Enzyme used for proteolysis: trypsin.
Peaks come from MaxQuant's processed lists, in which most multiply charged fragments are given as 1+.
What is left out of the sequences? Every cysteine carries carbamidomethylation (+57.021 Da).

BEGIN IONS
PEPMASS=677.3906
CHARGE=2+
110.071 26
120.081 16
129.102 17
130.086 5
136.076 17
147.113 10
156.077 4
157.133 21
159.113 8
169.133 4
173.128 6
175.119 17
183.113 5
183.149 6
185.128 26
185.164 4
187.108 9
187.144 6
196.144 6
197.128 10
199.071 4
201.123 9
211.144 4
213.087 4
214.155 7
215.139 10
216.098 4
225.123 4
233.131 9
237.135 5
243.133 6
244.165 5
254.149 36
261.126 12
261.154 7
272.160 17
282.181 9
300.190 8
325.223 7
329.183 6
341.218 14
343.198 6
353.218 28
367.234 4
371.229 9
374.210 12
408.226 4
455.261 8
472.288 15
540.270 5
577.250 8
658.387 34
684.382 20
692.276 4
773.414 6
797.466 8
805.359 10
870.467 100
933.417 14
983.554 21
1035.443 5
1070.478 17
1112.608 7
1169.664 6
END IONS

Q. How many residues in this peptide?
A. 13 residues long.

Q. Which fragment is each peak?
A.
175.12  y1
472.29  y4
658.39  y6
773.41  y7
870.47  y8
983.55  y9
185.13  b2
272.16  b3
371.23  b4
455.26  y4-NH3
254.15  b3-H2O
353.22  b4-H2O
157.13  a2
244.17  a3
159.11  SV-CO internal
169.13  VP-CO internal
173.13  LS-CO internal
183.11  LS-H2O internal
183.15  LP-CO internal
187.11  SV internal
197.13  VP internal
201.12  LS internal
211.14  LP internal
213.09  PD internal
282.18  LSV-H2O internal
300.19  LSV internal

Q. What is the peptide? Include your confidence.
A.
#1 ALSVLPDSVPLSR - 99%

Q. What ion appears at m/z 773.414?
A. What appears at m/z 773.414 is y7, namely the last 7 residues (DSVPLSR), charge 1+.

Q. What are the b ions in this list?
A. b2, b3 and b4.

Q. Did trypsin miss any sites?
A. None were missed.